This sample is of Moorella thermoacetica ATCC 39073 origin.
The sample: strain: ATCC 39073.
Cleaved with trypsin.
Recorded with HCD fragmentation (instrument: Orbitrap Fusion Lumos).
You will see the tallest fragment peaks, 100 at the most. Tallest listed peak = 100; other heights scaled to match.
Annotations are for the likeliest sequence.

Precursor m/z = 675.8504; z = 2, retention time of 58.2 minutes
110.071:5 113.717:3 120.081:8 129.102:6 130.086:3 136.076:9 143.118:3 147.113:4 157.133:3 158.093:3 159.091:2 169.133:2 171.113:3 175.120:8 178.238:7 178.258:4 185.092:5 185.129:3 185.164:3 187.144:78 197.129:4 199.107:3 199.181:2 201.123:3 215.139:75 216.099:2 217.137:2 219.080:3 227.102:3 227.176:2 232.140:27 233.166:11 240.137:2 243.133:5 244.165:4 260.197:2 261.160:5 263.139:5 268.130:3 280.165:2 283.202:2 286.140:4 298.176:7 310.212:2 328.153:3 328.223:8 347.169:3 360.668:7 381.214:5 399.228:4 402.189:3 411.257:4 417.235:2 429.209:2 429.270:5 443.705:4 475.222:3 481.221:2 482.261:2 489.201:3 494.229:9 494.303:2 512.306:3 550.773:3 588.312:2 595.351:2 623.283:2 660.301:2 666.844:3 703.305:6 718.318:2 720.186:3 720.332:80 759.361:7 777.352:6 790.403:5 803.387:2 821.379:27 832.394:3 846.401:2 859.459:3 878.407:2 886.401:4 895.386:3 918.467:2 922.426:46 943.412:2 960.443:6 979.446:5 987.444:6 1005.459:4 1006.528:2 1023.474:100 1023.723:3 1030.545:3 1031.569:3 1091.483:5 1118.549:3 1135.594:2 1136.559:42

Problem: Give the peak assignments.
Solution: 175.120 (y1 +R); 232.140 (y2 +G); 347.169 (y3 +N(deam)); 623.283 (y5 +EF); 720.332 (y6 +P); 360.668 (y6++); 821.379 (y7 +T); 922.426 (y8 +T); 1023.474 (y9 +T); 1136.559 (y10 +I); 215.139 (b2 +TL); 328.223 (b3 +I); 429.270 (b4 +T); 158.093 (y1-NH3); 703.305 (y6-NH3); 402.189 (y7-H2O++); 1005.459 (y9-H2O); 1118.549 (y10-H2O); 197.129 (b2-H2O); 310.212 (b3-H2O); 411.257 (b4-H2O); 512.306 (b5-H2O); 187.144 (a2); 666.844 (prec-H2O++); 171.113 (internal TP-CO); 199.107 (internal TP); 199.181 (internal LI-CO); 227.102 (internal PE); 227.176 (internal LI); 328.153 (internal TPE); 417.235 (internal ITTT); 475.222 (internal TPEF); 489.201 (internal PEFN(deam)); 120.081 (imm. F)

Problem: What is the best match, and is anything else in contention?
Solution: TLITTTPEFN(deam)GR
Conf.: 99%

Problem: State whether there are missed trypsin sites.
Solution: No site was missed.

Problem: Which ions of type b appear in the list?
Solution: b2, b3 and b4.